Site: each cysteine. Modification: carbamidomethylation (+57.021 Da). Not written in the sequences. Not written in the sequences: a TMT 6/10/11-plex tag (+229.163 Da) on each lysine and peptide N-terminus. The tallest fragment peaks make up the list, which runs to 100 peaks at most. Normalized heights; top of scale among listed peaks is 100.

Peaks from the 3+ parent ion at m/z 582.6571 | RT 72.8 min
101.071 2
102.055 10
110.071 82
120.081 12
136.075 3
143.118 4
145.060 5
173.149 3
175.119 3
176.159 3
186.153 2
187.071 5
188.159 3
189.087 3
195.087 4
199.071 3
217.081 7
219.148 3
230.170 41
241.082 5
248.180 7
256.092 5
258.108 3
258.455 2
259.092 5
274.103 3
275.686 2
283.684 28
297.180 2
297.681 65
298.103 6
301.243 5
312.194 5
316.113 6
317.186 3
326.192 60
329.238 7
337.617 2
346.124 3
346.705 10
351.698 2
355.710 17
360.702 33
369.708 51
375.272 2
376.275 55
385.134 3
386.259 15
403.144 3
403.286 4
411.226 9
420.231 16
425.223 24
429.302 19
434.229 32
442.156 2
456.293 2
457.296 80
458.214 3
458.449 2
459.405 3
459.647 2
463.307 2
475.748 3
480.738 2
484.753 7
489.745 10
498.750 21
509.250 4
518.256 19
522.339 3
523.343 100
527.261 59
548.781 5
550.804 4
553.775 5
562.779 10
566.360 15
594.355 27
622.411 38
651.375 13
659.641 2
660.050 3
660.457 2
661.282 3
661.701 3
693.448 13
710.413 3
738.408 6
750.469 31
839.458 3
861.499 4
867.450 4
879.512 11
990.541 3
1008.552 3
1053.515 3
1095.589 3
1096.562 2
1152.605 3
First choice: VGAHGSEEGAVFK, very high
PTMs: only the fixed ones; Elemental formula: C72[13C]8H126N18[15N]2O23; Theoretical neutral mass: 1744.9514 Da; Backbone bonds with an ion: 12 of 12; Protein match: Cytoskeleton-associated protein 4 (Ckap4, Q8BMK4); Protein's organism: Mus musculus; Order not shown by the fragments: none
Peak identities: y1 376.275; y2 523.343; y3 622.411; y4 693.448; y5 750.469; y6 879.512; y7 1008.552; y8 1095.589; y9 1152.605; b1 329.238; b2 386.259; b3 457.296; b4 594.355; b4(2+) 297.681; b5 651.375; b5(2+) 326.192; b6 738.408; b6(2+) 369.708; b7 867.450; b7(2+) 434.229; b8(2+) 498.750; b9 1053.515; b9(2+) 527.261; b10(2+) 562.779; y6-18 861.499; y7-18 990.541; b5-18(2+) 317.186; b6-18(2+) 360.702; b7-18(2+) 425.223; b8-18(2+) 489.745; b9-18(2+) 518.256; b10-18(2+) 553.775; a1 301.243; a3 429.302; a4 566.360; a6 710.413; a7 839.458; internal-GS 145.060; internal-EG 187.071; internal-SE-28 189.087; internal-HG 195.087; internal-SE-18 199.071; internal-SE 217.081; internal-EE-18 241.082; internal-GSE-18 256.092; internal-EGA 258.108; internal-EE 259.092; internal-GSE 274.103; internal-EEG-18 298.103; internal-EEG 316.113; internal-SEE 346.124; internal-GSEE 403.144; immonium E 102.055; immonium H 110.071; immonium F 120.081; cleaved tag 230.170

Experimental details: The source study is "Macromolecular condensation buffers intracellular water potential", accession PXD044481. Organism: Mus musculus. Sample conditions: material: primary lung fibroblasts; tmt channels: control, hypoosmotic, hyperosmotic, low temperature, high temperature (duplicates) mixed in one run. The protease used was trypsin. Mass spectrometer: Q Exactive. Fragmentation method: HCD.